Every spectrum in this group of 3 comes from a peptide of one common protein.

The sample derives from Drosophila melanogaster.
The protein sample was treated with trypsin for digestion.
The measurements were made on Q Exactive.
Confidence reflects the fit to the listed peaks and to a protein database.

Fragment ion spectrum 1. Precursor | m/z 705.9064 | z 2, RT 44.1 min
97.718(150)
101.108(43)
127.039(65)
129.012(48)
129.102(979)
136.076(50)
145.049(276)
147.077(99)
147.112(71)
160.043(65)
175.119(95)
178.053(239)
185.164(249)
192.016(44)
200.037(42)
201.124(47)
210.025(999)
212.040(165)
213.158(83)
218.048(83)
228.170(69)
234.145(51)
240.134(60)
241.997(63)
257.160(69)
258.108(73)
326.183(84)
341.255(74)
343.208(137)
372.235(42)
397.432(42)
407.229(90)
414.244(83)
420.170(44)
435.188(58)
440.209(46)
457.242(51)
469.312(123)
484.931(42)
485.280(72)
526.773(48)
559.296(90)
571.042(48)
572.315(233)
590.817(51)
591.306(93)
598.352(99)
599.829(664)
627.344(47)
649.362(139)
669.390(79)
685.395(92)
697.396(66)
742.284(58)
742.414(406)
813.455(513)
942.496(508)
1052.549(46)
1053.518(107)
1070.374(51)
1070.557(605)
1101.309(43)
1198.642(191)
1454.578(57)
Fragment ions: 101.11 Imm-K, 175.12 y1+, 185.16 a2+, 201.12 int(IS), 213.16 b2+, 228.17 int(VK), 240.13 int(AAP), 257.16 int(KQ), 258.11 int(QE), 326.18 y3-NH3+, 341.26 b3+, 343.21 y3+, 407.23 y9++, 414.24 y4+, 457.24 int(KQEA), 469.31 b4+, 485.28 y5+, 526.77 y11-H2O++, 572.32 y6+, 590.82 y12-H2O++, 591.31 y12-NH3++, 598.35 b5+, 599.83 y12++, 649.36 y13++, 669.39 b6+, 685.40 y7+, 697.40 p-NH3++, 742.41 y8+, 813.46 y9+, 942.50 y10+, 1052.55 y11-H2O+, 1053.52 y11-NH3+, 1070.56 y11+, 1198.64 y12+
Sequences that fit:
1. IVKQEAGISAAPAR (0.99)

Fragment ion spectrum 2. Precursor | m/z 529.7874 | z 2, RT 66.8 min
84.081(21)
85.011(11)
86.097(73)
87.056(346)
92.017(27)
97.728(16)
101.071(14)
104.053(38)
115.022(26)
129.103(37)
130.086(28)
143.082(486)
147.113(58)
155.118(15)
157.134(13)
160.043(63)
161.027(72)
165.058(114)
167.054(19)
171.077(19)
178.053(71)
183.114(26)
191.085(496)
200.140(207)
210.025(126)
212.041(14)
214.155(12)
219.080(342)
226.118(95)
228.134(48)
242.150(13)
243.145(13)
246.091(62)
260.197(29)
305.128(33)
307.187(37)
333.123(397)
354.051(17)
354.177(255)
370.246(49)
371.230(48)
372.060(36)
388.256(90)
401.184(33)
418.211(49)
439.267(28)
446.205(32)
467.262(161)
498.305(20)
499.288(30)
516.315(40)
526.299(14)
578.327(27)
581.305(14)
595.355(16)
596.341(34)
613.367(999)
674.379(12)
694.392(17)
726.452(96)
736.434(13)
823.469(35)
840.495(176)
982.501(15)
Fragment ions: 84.08 Imm-K-NH3, 86.10 Imm-L/I, 87.06 Imm-N, 101.07 Imm-Q, 104.05 Imm-M, 129.10 y1-H2O+, 130.09 y1-NH3+, 147.11 y1+, 191.09 a2+, 200.14 int(NI-CO), 214.16 int(QI-CO), 219.08 b2+, 226.12 int(PQ), 228.13 int(NI), 242.15 int(QI), 246.09 int(MN), 260.20 y2+, 305.13 a3+, 307.19 y5++, 333.12 b3+, 354.18 int(PQQ), 370.25 y3-H2O+, 371.23 y3-NH3+, 388.26 y3+, 418.21 a4+, 446.21 b4+, 467.26 int(IPQQ), 498.31 y4-H2O+, 499.29 y4-NH3+, 516.32 y4+, 596.34 y5-NH3+, 613.37 y5+, 726.45 y6+, 823.47 y7-NH3+, 840.50 y7+
Sequences that fit:
1. SMNIPQQIK (0.99)

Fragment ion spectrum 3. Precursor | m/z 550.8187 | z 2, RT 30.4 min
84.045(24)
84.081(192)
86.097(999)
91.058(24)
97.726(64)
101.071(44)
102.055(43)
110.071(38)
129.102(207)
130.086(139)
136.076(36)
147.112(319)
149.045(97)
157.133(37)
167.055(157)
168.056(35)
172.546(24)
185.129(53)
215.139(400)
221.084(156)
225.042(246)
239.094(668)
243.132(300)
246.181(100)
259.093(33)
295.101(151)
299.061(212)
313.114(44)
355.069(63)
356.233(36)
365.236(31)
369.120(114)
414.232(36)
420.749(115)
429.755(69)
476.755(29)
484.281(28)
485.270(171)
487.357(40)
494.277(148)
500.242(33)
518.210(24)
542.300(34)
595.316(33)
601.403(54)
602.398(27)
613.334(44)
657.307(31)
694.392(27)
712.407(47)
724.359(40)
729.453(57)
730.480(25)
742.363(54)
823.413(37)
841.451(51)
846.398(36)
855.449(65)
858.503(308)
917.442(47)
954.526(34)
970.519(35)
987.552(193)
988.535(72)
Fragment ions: 84.05 Imm-E-H2O, 84.08 Imm-K-NH3, 86.10 Imm-L/I, 101.07 Imm-Q, 102.06 Imm-E, 129.10 y1-H2O+, 130.09 y1-NH3+, 147.11 y1+, 215.14 a2+, 243.13 b2+, 246.18 y2+, 259.09 int(EE), 365.24 y6++, 420.75 y7-H2O++, 429.76 y7++, 485.27 y8-H2O++, 487.36 y4+, 494.28 y8++, 500.24 b4+, 542.30 p-NH3++, 601.40 y5+, 724.36 b6-H2O+, 729.45 y6+, 742.36 b6+, 855.45 b7+, 858.50 y7+, 954.53 b8+, 970.52 y8-NH3+, 987.55 y8+
Sequences that fit:
1. IEEQNKIVK (0.99)

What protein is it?
Adaptor protein complex AP-3 small chain sigma3 (or, Q9W1E8).

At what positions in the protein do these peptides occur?
IEEQNKIVK (141-149), IVKQEAGISAAPAR (147-160), SMNIPQQIK (167-175).

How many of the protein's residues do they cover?
They account for 29 of the protein's 191 residues (15%).